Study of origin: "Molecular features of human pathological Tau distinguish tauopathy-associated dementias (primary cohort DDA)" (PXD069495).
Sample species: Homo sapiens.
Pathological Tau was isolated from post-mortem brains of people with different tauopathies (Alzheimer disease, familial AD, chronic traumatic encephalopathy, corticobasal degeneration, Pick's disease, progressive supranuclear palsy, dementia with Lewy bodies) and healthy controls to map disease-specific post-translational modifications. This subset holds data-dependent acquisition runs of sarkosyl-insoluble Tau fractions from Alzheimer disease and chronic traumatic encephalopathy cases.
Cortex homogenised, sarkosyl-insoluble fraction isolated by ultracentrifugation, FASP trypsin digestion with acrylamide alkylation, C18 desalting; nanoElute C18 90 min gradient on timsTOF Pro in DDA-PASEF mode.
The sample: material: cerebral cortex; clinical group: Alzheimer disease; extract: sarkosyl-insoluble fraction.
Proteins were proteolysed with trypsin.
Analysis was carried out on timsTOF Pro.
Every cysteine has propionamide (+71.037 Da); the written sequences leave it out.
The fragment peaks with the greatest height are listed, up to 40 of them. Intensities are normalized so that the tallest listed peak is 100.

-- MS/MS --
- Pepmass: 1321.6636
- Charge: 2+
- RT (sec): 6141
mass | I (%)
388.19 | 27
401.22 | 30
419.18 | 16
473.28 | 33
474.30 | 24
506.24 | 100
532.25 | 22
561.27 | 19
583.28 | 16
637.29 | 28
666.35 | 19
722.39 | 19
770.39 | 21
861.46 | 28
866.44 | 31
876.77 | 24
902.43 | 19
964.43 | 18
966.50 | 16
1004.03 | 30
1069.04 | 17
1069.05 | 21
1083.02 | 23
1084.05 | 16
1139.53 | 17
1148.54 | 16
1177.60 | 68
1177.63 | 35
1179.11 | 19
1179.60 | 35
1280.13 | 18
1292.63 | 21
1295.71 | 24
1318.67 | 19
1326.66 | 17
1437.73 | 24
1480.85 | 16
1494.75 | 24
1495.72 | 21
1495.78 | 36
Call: CLFAMPETAIGLFPDVGGGYFLPR, 90%
Mods: only the fixed ones; Molecular formula: C124H184N28O32S2; Monoisotopic mass: 2641.3073 Da; Error: +2.0 ppm; Cleavages seen: 8 of 23; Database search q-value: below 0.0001; Taxon: Homo sapiens
Peak identities: 506.24 b4 | 1177.60 y11 | 866.44 y8 | 637.29 b5 | 1437.73 y13 | 1494.75 y14 | 1318.67 b12 | 964.43 b8 | 1069.04 y20(2+) | 1148.54 b10